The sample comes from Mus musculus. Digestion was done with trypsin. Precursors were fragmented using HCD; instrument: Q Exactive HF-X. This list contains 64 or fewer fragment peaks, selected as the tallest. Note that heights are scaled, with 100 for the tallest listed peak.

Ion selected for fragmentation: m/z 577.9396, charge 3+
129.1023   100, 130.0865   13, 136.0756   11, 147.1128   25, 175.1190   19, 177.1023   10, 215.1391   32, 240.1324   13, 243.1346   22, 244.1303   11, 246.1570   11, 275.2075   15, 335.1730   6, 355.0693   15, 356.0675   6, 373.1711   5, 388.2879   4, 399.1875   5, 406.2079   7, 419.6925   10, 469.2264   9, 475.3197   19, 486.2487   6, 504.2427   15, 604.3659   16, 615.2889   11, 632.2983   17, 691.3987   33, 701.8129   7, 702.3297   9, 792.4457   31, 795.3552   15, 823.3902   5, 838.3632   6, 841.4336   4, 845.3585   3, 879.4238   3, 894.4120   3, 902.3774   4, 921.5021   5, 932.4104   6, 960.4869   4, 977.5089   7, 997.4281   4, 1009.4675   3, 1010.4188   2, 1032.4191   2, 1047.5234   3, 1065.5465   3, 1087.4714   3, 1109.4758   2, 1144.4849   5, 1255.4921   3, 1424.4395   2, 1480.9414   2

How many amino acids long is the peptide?
Its length is 14 residues.

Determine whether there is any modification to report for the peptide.
No, nothing to report.

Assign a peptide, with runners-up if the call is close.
{"DGHRKEDVYQEEAR": 0.99}

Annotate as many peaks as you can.
  175.12 y1
  246.16 y2
  504.24 y4
  632.30 y5
  795.36 y6
  1009.47 y8
  419.69 b7^2
  469.23 b8^2
  136.08 immonium Y

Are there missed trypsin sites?
2 missed: after R4 and K5.